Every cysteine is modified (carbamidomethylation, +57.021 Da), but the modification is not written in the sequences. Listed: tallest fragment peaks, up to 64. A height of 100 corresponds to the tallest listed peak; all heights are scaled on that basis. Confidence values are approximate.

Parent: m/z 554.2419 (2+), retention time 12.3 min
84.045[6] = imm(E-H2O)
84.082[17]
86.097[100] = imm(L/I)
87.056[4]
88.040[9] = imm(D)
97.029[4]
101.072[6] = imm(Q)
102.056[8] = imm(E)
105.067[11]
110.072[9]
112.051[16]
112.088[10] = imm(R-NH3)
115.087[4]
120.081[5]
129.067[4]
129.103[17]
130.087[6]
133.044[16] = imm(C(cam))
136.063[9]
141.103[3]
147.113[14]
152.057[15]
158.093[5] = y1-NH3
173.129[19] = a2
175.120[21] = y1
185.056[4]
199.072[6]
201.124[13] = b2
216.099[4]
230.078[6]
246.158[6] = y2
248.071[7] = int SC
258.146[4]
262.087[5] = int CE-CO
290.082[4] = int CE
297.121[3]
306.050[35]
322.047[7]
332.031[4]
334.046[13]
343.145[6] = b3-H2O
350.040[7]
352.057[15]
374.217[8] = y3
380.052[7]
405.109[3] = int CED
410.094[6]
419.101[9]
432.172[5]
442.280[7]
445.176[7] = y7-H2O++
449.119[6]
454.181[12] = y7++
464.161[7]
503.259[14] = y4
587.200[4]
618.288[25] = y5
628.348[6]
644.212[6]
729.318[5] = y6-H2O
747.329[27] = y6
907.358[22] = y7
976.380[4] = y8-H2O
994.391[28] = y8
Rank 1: ISCEDEQAR, probability 0.99
Modified residues: only the fixed ones
Monoisotopic mass: 1106.4662 Da
Intensity explained: 57%
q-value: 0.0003
Taxon: Homo sapiens
Neutral mass: 1106.469 Da
Order taken from the database: none

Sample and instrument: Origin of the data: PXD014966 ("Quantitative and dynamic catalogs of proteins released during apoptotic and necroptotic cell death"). Taxon: Homo sapiens. Sample conditions: time: 1 h; method: label-free. enzyme=trypsin. Fragmented by HCD.